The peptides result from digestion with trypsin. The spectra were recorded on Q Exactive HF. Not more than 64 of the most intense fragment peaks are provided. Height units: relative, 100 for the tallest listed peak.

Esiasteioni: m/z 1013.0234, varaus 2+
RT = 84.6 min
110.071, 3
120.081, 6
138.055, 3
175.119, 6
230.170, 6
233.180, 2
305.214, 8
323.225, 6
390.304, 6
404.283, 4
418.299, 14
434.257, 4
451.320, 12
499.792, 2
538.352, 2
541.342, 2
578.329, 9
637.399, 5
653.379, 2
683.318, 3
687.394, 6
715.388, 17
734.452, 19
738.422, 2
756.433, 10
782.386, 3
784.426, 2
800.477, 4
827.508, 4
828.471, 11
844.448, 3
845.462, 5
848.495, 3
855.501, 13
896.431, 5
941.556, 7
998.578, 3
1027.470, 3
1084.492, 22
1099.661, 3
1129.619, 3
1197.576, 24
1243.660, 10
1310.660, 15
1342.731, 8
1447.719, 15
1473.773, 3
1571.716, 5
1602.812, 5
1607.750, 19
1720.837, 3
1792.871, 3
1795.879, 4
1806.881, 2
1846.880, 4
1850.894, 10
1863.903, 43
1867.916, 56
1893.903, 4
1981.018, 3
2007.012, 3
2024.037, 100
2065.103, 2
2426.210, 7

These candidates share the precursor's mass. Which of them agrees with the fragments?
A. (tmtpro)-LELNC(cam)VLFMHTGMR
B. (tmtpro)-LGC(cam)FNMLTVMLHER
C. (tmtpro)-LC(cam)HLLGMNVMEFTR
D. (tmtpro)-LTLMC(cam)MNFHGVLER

Option C. Matched ions (b and y): 5 for A, 5 for B, 21 for C and 4 for D.

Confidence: 0.99
Assigned peaks:
1197.58,y10
1084.49,y9
1607.75,y13
715.39,b3
1310.66,y11
1447.72,y12
418.30,b1
828.47,b4
1243.66,b8
578.33,b2
305.21,intact tag
1342.73,b9
941.56,b5
175.12,y1
390.30,a1
687.39,a3
120.08,Imm-F
1602.81,b11
896.43,y7
800.48,a4
1027.47,y8
683.32,y5
1129.62,b7
998.58,b6
1473.77,b10
110.07,Imm-H
782.39,y6